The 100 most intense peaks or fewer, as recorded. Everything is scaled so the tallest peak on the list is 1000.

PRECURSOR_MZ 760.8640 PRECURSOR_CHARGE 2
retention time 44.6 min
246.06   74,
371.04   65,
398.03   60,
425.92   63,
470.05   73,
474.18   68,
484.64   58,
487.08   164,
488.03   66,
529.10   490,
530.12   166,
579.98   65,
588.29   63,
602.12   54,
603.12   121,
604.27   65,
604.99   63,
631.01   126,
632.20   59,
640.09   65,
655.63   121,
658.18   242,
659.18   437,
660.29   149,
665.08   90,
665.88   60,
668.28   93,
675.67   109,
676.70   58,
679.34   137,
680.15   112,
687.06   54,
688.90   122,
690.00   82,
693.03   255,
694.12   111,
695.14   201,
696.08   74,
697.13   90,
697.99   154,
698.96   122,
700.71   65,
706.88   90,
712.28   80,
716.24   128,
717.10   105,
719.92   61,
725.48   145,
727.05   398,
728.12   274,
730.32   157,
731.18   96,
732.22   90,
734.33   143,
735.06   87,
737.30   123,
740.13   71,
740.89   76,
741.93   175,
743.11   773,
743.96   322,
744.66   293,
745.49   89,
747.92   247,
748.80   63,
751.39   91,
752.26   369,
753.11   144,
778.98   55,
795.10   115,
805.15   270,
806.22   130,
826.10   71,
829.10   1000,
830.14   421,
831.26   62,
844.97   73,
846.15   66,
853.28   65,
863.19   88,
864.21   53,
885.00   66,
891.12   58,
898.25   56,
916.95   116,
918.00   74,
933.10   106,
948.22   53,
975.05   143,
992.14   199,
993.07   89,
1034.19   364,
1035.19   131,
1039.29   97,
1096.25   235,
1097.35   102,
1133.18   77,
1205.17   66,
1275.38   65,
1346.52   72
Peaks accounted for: y2+ (246.06) | y5+ (529.10) | y6+ (658.18) | y7+ (805.15) | y9+ (1034.19) | y12++ (668.28) | b5+ (487.08) | b7+ (716.24) | b8+ (863.19) | b9+ (992.14) | b12+ (1275.38) | b13+ (1346.52) | y6-H2O+ (640.09) | y12-H2O++ (659.18) | b4-NH3+ (371.04) | b5-NH3+ (470.05) | b5+ 13C (488.03) | y5+ 13C (530.12) | y7+ 13C (806.22) | b8+ 13C (864.21) | b9+ 13C (993.07) | y9+ 13C (1035.19)
Likeliest peptide: ANMAVTQFEPADAR, 99%
Modified residues: none
Formula: C64H101N19O22S
Calculated mass: 1519.7089 Da
Precursor error: +3.0 ppm
Explained intensity: 25%
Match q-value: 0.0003
Neutral mass: 1519.713 Da

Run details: Proteolytic enzyme: trypsin. Which fragmentation method? CID. Fragment m/z values are accurate only to about 0.5.